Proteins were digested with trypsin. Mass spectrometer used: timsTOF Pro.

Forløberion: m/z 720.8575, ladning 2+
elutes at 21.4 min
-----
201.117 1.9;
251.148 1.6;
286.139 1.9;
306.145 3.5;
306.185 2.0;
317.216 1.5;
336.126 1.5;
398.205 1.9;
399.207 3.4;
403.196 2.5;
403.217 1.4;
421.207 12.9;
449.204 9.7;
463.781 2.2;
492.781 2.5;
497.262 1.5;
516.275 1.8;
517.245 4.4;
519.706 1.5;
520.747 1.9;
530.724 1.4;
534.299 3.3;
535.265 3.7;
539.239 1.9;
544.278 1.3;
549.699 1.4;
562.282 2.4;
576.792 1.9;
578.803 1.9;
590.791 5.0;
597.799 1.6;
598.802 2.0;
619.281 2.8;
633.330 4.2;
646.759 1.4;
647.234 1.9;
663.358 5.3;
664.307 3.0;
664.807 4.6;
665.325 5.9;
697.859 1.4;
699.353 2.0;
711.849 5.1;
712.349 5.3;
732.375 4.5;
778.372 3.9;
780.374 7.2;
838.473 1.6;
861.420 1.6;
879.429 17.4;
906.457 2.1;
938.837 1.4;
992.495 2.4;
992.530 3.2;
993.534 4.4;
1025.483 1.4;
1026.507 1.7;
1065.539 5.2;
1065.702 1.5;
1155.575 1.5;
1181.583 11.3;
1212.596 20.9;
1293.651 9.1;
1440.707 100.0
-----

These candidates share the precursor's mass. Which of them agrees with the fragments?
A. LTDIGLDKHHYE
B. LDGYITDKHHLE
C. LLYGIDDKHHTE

Pick B, LDGYITDKHHLE. The counts of b and y ions that match are 4 for A, 15 for B and 2 for C.

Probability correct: 0.99
Marked peaks:
* 286.139 = b3
* 398.205 = y3
* 403.217 = int(KHH)
* 421.207 = a4
* 449.204 = b4
* 517.245 = y4-18
* 535.265 = y4
* 544.278 = b5-18
* 562.282 = b5
* 590.791 = b10(2+)
* 597.799 = y10-18(2+)
* 663.358 = y5
* 664.307 = y11(2+)
* 664.807 = y11(2+) M+1
* 711.849 = precursor-18(2+)
* 712.349 = precursor-17(2+)
* 778.372 = b7
* 861.420 = y7-18
* 879.429 = y7
* 906.457 = b8
* 992.530 = y8
* 1026.507 = b9-17
* 1155.575 = y9
* 1212.596 = y10
* 1293.651 = b11
* 1440.707 = precursor